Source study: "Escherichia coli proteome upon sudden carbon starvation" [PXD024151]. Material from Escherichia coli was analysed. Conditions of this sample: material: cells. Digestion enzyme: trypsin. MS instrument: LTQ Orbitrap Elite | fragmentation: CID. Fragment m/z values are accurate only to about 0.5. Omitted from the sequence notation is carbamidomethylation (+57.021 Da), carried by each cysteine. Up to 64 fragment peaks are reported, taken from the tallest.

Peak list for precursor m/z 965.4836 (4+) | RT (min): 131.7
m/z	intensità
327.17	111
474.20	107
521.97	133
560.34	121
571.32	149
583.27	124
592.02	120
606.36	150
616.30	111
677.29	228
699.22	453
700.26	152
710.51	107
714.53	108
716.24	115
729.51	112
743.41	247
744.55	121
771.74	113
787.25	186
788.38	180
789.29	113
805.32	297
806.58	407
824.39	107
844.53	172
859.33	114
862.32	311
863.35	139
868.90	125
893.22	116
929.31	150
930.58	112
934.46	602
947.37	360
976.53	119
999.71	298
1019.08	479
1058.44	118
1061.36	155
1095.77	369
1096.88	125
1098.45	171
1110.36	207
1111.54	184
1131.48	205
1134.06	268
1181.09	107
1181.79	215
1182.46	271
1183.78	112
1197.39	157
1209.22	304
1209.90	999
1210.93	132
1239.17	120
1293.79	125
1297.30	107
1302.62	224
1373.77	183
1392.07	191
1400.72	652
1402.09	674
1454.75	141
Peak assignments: 743.41: y7 | 1095.77: y20 2+ | 1131.48: y21 2+ | 1302.62: y24 2+ | 868.90: y24 3+ | 1400.72: y26 2+ | 934.46: y26 3+ | 999.71: y28 3+ | 1061.36: y30 3+ | 677.29: b6 | 805.32: b7 | 862.32: b8 | 1058.44: b10 | 1293.79: y24-H2O 2+ | 787.25: b7-H2O | 1181.79: y22 2+ or b22 2+ | 744.55: y7 M+1 | 863.35: b8 M+1
Shortlist:
  FLAETDQGPVPVEITAVEDDHVVVDGNHMLAGQNLK selected as M+1, 0.60
  FLAETDQGPVPVEITAVEDDHVVVDGNHMLAGQN[+0.9840]LK, 0.15
  FLAETDQGPVPVEITAVEDDHVVVDGNHMLAGQ[+0.9840]NLK, 0.05
Protein: FKBP-type peptidyl-prolyl cis-trans isomerase SlyD (slyD, P0A9L1); Position in protein: 96-131; Observed mass: 3857.905 Da (M+1 peak)